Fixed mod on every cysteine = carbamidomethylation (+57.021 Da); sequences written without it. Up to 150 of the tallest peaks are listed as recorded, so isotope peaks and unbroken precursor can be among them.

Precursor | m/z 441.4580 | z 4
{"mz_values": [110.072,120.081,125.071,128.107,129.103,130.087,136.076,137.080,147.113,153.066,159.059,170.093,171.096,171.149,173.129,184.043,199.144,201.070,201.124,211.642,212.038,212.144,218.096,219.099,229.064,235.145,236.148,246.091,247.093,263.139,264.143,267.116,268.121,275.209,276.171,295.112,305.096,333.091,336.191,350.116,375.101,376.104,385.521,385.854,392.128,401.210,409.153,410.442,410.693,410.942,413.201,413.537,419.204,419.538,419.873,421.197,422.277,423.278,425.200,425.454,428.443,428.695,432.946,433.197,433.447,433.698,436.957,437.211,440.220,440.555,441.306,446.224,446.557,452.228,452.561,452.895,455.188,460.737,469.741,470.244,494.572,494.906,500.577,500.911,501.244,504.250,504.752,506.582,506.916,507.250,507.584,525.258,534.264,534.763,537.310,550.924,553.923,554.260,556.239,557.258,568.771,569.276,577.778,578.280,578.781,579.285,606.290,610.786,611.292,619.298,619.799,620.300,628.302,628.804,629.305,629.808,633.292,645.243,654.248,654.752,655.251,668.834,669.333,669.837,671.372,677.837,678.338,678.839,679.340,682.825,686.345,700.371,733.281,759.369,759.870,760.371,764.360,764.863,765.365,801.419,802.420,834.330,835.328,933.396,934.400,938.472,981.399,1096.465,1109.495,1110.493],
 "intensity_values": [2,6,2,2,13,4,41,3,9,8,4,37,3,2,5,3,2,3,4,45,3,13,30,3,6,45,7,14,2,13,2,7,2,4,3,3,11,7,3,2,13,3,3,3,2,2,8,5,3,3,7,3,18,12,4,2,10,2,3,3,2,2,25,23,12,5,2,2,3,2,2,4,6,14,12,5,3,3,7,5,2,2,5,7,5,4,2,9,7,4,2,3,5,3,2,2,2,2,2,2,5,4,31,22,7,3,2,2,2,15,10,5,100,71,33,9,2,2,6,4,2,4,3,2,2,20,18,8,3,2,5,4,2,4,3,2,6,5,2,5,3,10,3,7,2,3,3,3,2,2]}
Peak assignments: 110.072: imm(H) | 120.081: imm(F) | 129.103: y1-H2O | 130.087: y1-NH3 | 136.076: imm(Y) | 137.080: imm(Y) iso1 | 147.113: y1 | 173.129: internal-VT-CO | 201.124: internal-VT | 211.642: y3(2+) | 212.144: y3(2+) iso1 | 218.096: a2 | 219.099: a2 iso1 | 229.064: b2-NH3 | 235.145: internal-YV-CO | 236.148: internal-YV-CO iso1 | 246.091: b2 | 247.093: b2 iso1 | 263.139: internal-YV | 264.143: internal-YV iso1 | 267.116: internal-MY-CO | 268.121: internal-MY-CO iso1 | 275.209: y2 | 276.171: internal-FK | 295.112: internal-MY | 385.521: y9(3+) | 385.854: y9(3+) iso1 | 392.128: b3-NH3 | 401.210: y6(2+) | 409.153: b3 | 419.204: y10(3+) | 419.538: y10(3+) iso1 | 419.873: y10(3+) iso2 | 422.277: y3 | 423.278: y3 iso1 | 436.957: parent-H2O(4+) | 437.211: parent-H2O(4+) iso1 | 452.228: y11(3+) | 452.561: y11(3+) iso1 | 452.895: y11(3+) iso2 | 455.188: internal-TSEH | 460.737: y7-H2O(2+) | 469.741: y7(2+) | 470.244: y7(2+) iso1 | 506.582: y12(3+) | 506.916: y12(3+) iso1 | 507.250: y12(3+) iso2 | 507.584: y12(3+) iso3 | 525.258: y8-H2O(2+) | 534.264: y8(2+) | 534.763: y8(2+) iso1 | 537.310: y4 | 554.260: internal-YDFK | 568.771: y9-H2O(2+) | 569.276: y9-H2O(2+) iso1 | 577.778: y9(2+) | 578.280: y9(2+) iso1 | 578.781: y9(2+) iso2 | 579.285: y9(2+) iso3 | 619.298: y10-H2O(2+) | 619.799: y10-H2O(2+) iso1 | 620.300: y10-H2O(2+) iso2 | 628.302: y10(2+) | 628.804: y10(2+) iso1 | 629.305: y10(2+) iso2 | 629.808: y10(2+) iso3 | 668.834: y11-H2O(2+) | 669.333: y11-H2O(2+) iso1 | 669.837: y11-H2O(2+) iso2 | 677.837: y11(2+) | 678.338: y11(2+) iso1 | 678.839: y11(2+) iso2 | 679.340: y11(2+) iso3 | 700.371: y5 | 759.369: y12(2+) | 759.870: y12(2+) iso1 | 760.371: y12(2+) iso2 | 801.419: y6 | 802.420: y6 iso1 | 938.472: y7
Best match: NMYVTSEHTYDFKK
Posterior probability: 99%
Other candidates: n/a
Modified residues: none; Elemental formula: C79H115N19O25S; Backbone bonds with an ion: 12 of 13; Organism: Homo sapiens; Observed mass: 1761.803 Da; Residues whose order the peaks leave open: N1-M2

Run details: Species: Homo sapiens. How were the ions fragmented? By HCD.